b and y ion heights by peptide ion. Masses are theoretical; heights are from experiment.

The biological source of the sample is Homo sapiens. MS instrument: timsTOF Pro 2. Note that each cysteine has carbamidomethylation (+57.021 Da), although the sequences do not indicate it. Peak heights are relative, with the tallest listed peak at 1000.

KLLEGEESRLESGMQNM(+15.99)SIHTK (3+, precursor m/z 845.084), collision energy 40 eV
	mz:355.270 I:900 ion:b3
	mz:423.711 I:82 ion:y7(2+)
	mz:732.371 I:455 ion:y6
	mz:844.420 I:627 ion:b15(2+)
	mz:846.414 I:1000 ion:y7
	mz:974.472 I:354 ion:y8
	mz:974.959 I:800 ion:b17(2+)
	mz:1018.475 I:591 ion:b18(2+)
	mz:1025.470 I:427 ion:y18(2+)
	mz:1146.533 I:754 ion:y20(2+)
	mz:1203.075 I:682 ion:y21(2+)

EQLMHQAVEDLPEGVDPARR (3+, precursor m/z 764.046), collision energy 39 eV
	mz:250.159 I:651 ion:y4(2+)
	mz:258.108 I:353 ion:b2
	mz:320.150 I:280 ion:b5(2+)
	mz:357.206 I:398 ion:y6(2+)
	mz:371.193 I:644 ion:b3
	mz:384.179 I:260 ion:b6(2+)
	mz:385.717 I:387 ion:y7(2+)
	mz:469.232 I:410 ion:b8(2+)
	mz:498.765 I:169 ion:y9(2+)
	mz:499.310 I:195 ion:y4
	mz:502.233 I:318 ion:b4
	mz:555.307 I:1000 ion:y10(2+)
	mz:591.266 I:433 ion:b10(2+)
	mz:612.820 I:487 ion:y11(2+)
	mz:614.337 I:199 ion:y5
	mz:639.292 I:483 ion:b5
	mz:677.341 I:134 ion:y12(2+)
	mz:696.335 I:276 ion:b12(2+)
	mz:713.405 I:203 ion:y6
	mz:726.876 I:625 ion:y13(2+)
	mz:760.856 I:333 ion:b13(2+)
	mz:762.394 I:464 ion:y14(2+)
	mz:767.350 I:387 ion:b6
	mz:770.427 I:73 ion:y7
	mz:826.424 I:548 ion:y15(2+)
	mz:838.388 I:169 ion:b7
	mz:894.953 I:452 ion:y16(2+)
	mz:899.469 I:203 ion:y8
	mz:937.456 I:425 ion:b8
	mz:960.473 I:916 ion:y17(2+)
	mz:996.522 I:360 ion:y9
	mz:1017.015 I:617 ion:y18(2+)
	mz:1066.499 I:161 ion:b9
	mz:1109.606 I:119 ion:y10
	mz:1181.526 I:195 ion:b10

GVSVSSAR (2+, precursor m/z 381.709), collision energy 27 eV
	mz:244.129 I:98 ion:b3
	mz:246.156 I:98 ion:y2
	mz:333.188 I:252 ion:y3
	mz:420.220 I:173 ion:y4
	mz:519.289 I:386 ion:y5
	mz:588.299 I:137 ion:b7
	mz:606.321 I:1000 ion:y6

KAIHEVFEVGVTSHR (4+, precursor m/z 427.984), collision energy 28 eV
	mz:312.178 I:1000 ion:y2
	mz:399.210 I:508 ion:y3
	mz:450.282 I:403 ion:b4
	mz:500.258 I:702 ion:y4
	mz:579.325 I:774 ion:b5
	mz:599.326 I:347 ion:y5
	mz:656.347 I:726 ion:y6
	mz:678.393 I:444 ion:b6
	mz:755.416 I:581 ion:y7
	mz:1110.594 I:73 ion:b10

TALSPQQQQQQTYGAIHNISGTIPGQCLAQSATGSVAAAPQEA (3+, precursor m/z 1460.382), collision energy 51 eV
	mz:444.209 I:1000 ion:y4
	mz:598.320 I:118 ion:b6
	mz:657.320 I:987 ion:y7
	mz:1238.612 I:816 ion:b11

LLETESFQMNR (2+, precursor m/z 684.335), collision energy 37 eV
	mz:227.175 I:398 ion:b2
	mz:289.162 I:467 ion:y2
	mz:356.218 I:620 ion:b3
	mz:420.202 I:703 ion:y3
	mz:457.266 I:308 ion:b4
	mz:548.261 I:768 ion:y4
	mz:586.308 I:344 ion:b5
	mz:673.340 I:130 ion:b6
	mz:695.329 I:170 ion:y5
	mz:782.361 I:1000 ion:y6
	mz:911.404 I:801 ion:y7
	mz:948.467 I:145 ion:b8
	mz:1012.452 I:909 ion:y8
	mz:1141.494 I:667 ion:y9
	mz:1254.578 I:243 ion:y10

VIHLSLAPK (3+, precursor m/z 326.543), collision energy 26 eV
	mz:244.166 I:1000 ion:y2
	mz:315.203 I:483 ion:y3
	mz:332.213 I:179 ion:b6(2+)
	mz:350.219 I:547 ion:b3
	mz:383.235 I:278 ion:y7(2+)
	mz:428.287 I:500 ion:y4
	mz:463.303 I:85 ion:b4
	mz:515.319 I:355 ion:y5
	mz:550.335 I:346 ion:b5
	mz:628.403 I:393 ion:y6
	mz:765.462 I:201 ion:y7

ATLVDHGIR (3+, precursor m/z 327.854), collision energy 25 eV
	mz:241.645 I:494 ion:y4(2+)
	mz:288.203 I:368 ion:y2
	mz:345.224 I:418 ion:y3
	mz:482.283 I:243 ion:y4
	mz:597.310 I:866 ion:y5
	mz:696.379 I:1000 ion:y6
	mz:809.463 I:180 ion:y7

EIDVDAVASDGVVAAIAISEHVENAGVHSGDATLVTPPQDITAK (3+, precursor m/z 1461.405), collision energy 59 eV
	mz:572.256 I:538 ion:b5
	mz:742.362 I:434 ion:b7
	mz:813.399 I:1000 ion:b8
	mz:869.473 I:547 ion:y8
	mz:875.952 I:745 ion:y17(2+)
	mz:970.520 I:812 ion:y9
	mz:1337.159 I:651 ion:y26(2+)
	mz:1514.728 I:708 ion:b31(2+)

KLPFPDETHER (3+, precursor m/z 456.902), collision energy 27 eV
	mz:336.159 I:1000 ion:y5(2+)
	mz:441.220 I:386 ion:y3
	mz:442.199 I:862 ion:y7(2+)
	mz:486.307 I:579 ion:b4
	mz:515.733 I:807 ion:y8(2+)
	mz:542.268 I:717 ion:y4
	mz:564.259 I:821 ion:y9(2+)
	mz:620.801 I:731 ion:y10(2+)
	mz:671.311 I:462 ion:y5
	mz:786.338 I:517 ion:y6
	mz:883.390 I:627 ion:y7
	mz:1030.459 I:448 ion:y8

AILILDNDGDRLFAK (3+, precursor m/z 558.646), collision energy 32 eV
	mz:218.150 I:158 ion:y2
	mz:298.213 I:336 ion:b3
	mz:403.730 I:171 ion:y7(2+)
	mz:411.297 I:139 ion:b4
	mz:478.302 I:236 ion:y4
	mz:518.265 I:392 ion:y9(2+)
	mz:575.778 I:240 ion:y10(2+)
	mz:632.320 I:1000 ion:y11(2+)
	mz:634.404 I:118 ion:y5
	mz:688.862 I:255 ion:y12(2+)
	mz:745.404 I:407 ion:y13(2+)
	mz:749.430 I:95 ion:y6
	mz:801.946 I:162 ion:y14(2+)
	mz:806.452 I:222 ion:y7
	mz:921.479 I:17 ion:y8
	mz:925.499 I:93 ion:b9
	mz:1035.522 I:215 ion:y9
	mz:1150.549 I:405 ion:y10
	mz:1263.633 I:101 ion:y11

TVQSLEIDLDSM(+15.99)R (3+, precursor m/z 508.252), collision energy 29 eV
	mz:319.152 I:411 ion:y5(2+)
	mz:322.154 I:257 ion:y2
	mz:329.182 I:428 ion:b3
	mz:409.186 I:219 ion:y3
	mz:416.214 I:247 ion:b4
	mz:524.213 I:1000 ion:y4
	mz:529.298 I:284 ion:b5
	mz:637.297 I:665 ion:y5
	mz:658.341 I:212 ion:b6
	mz:752.324 I:665 ion:y6
	mz:771.425 I:154 ion:b7
	mz:865.408 I:325 ion:y7
	mz:886.452 I:212 ion:b8
	mz:994.451 I:202 ion:y8
	mz:1107.535 I:72 ion:y9